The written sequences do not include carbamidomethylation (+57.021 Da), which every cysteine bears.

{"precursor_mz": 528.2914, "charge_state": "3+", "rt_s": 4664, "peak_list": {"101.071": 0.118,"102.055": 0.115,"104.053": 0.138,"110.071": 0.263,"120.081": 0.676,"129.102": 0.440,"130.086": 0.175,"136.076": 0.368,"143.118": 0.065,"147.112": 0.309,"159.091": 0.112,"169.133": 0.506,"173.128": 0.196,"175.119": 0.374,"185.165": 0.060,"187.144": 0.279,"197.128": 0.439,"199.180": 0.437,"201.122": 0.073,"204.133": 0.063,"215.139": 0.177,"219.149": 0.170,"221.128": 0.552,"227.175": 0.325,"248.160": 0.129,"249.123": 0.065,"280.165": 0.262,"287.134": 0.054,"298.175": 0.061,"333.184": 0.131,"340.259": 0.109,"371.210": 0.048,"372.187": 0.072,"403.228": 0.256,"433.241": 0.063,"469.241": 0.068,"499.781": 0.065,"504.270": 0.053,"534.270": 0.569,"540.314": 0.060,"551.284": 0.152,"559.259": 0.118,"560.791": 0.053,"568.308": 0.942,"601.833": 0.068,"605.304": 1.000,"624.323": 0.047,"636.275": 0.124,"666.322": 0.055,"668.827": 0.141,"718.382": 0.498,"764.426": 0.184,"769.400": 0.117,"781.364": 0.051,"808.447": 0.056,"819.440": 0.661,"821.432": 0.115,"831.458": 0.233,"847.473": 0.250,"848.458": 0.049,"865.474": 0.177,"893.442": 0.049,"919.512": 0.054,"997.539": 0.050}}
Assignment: KNEPVPVTLAMVER
P(correct): 0.99
Calculated mass: 1581.8549 Da
Precursor mass error: -1.6 ppm
Matched intensity: 57%
Backbone bonds with an ion: 10 of 13
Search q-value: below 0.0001
From protein: Nucleolar complex protein 2 homolog (Noc2l, Q9WV70)
Observed mass: 1581.852 Da
Residues the ladder does not order: K1-E3, V12-E13
Fragment matches:
102.055 → imm(E)
104.053 → imm(M)
169.133 → int PV-CO
173.128 → int VT-CO
175.119 → y1
187.144 → int TL-CO
197.128 → int PV
201.122 → int VT
215.139 → int TL
280.165 → int PVT-H2O
287.134 → y2-NH3
298.175 → int PVT
333.184 → b6++
372.187 → b3
403.228 → y3
433.241 → b8++
469.241 → b4
534.270 → y4
540.314 → a5
551.284 → b5-NH3
568.308 → b5
605.304 → y5
718.382 → y6
764.426 → b7
819.440 → y7
847.473 → b8-H2O
848.458 → b8-NH3
865.474 → b8
997.539 → y9-H2O

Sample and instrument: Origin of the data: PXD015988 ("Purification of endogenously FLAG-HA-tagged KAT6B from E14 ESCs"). Sample species: Mus musculus. The sample: strain: E14 embryonic stem cells; material: nuclear extract; genotype: endogenous N-terminal FLAG-HA-tagged Kat6b; treatment: FLAG affinity purification, bait KAT6B; extract: anti-FLAG pull-down eluate, in-gel trypsin digest. Proteins were digested with trypsin. Tandem mass spectra were obtained on Orbitrap Fusion Lumos by means of HCD fragmentation.